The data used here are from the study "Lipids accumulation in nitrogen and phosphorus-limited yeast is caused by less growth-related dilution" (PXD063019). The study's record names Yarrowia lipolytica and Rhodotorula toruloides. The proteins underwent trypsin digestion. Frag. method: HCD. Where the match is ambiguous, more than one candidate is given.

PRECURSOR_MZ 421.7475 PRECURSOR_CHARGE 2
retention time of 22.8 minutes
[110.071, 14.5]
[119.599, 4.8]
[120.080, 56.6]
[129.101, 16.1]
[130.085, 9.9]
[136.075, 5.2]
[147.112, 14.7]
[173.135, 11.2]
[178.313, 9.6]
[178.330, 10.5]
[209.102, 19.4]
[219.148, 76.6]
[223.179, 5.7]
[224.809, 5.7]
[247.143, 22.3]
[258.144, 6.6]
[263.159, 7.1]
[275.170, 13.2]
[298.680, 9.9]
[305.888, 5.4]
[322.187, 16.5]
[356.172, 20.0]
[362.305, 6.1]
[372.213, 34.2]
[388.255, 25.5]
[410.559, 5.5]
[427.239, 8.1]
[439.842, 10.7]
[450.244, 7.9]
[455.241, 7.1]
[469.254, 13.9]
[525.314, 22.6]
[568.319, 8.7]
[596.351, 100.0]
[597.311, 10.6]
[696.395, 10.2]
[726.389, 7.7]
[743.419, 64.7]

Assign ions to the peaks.
y(5) 596.351, a(2) 219.148, y(6) 743.419, F immonium 120.080, y(6)^2+ 372.213, y(3) 388.255, y(4) 525.314, b(2) 247.143, internal FAH 356.172, internal AH 209.102, internal AHL 322.187, y(1)-18 129.101, y(1) 147.112, H immonium 110.071, internal FAHL 469.254, y(2) 275.170, y(5)^2+ 298.680, y(1)-17 130.085, b(5) 568.319, internal AHLQ 450.244, y(6)-17 726.389, y(4)^2+ 263.159, b(4) 455.241, y(2)-17 258.144

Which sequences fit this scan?
VFAHLQK 0.99

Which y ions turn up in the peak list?
y1, y2, y3, y4, y5 and y6.

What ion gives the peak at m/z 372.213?
m/z 372.213 is identified as y(6)^2+, representing the last 6 residues (FAHLQK), charge 2+.